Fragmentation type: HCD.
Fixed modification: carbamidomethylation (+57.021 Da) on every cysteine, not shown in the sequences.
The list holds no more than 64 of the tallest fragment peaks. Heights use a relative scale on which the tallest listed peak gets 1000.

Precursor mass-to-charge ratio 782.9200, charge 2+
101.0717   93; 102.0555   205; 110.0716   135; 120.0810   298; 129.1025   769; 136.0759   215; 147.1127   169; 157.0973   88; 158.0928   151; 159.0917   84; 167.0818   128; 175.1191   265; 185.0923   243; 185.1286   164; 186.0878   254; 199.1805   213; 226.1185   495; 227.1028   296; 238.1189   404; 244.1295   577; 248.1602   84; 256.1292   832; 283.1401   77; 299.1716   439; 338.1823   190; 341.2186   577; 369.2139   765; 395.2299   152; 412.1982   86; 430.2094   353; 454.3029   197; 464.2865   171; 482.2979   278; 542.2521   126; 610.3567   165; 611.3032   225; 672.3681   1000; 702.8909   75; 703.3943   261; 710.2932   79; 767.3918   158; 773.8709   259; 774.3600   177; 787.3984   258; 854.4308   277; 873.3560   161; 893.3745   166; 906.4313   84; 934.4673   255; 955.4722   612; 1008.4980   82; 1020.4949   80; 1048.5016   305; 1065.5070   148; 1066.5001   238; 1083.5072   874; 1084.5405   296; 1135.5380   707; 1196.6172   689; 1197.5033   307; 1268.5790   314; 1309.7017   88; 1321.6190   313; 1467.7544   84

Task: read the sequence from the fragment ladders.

With a charge of 2+, the precursor at m/z 782.9200 amounts to 1563.825 Da as a neutral molecule.

y ions read from the C-terminal end; the starting point is water plus a proton (19.018):
y1 147.1127: +128.0949 = K
y2 248.1602: +101.0475 = T
y3 395.2299: +147.0697 = F
y5 611.3032: +216.0733 = perhaps D + T, or E + S (order unknown)
y ion 767.3918: +156.0886 = perhaps R, or G + V (order unknown)
y ion 854.4308: +87.0390 = S
y ion 955.4722: +101.0414 = T
y ion 1196.6172: +241.1450 = perhaps L/I + Q (order unknown)
y ion 1309.7017: +113.0845 = L/I
Gap from the last y ion to MH+: 255.13 = a gap, left open

Reading from the N-terminal end, the b series starts at a proton (1.007):
b2 185.0923: +184.0850 = perhaps P + S (order unknown)
b3 256.1292: +71.0369 = A
b4 369.2139: +113.0847 = L/I
b5 482.2979: +113.0840 = L/I
b6 610.3567: +128.0588 = Q

These singly charged ions give only part of the sequence: [184.0850]ALLQTS[156.0886][216.0733]FTK. Leu and Ile weigh the same, so both are written L.

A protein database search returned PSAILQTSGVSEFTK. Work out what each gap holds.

Gap 184.0850 -> PS (184.085)
Gap 156.0886 -> GV (156.090)
Gap 216.0733 -> SE (216.075)
Calculated mass 1563.814 Da; observed 1563.825 Da.

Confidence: probable, 90%
What each peak is: 101.07 imm. Q; 102.06 imm. E; 120.08 imm. F; 129.10 y(1)-H2O+; 147.11 y(1)+; 157.10 a(2)+; 167.08 b(2)-H2O+; 185.09 b(2)+; 226.12 SGV-H2O internal; 238.12 b(3)-H2O+; 244.13 SGV internal; 248.16 y(2)+; 256.13 b(3)+; 341.22 a(4)+; 369.21 b(4)+; 395.23 y(3)+; 454.30 a(5)+; 464.29 b(5)-H2O+; 482.30 b(5)+; 610.36 b(6)+; 611.30 y(5)+; 767.39 y(7)+; 854.43 y(8)+; 955.47 y(9)+; 1066.50 y(10)-NH3+; 1196.62 y(11)+; 1309.70 y(12)+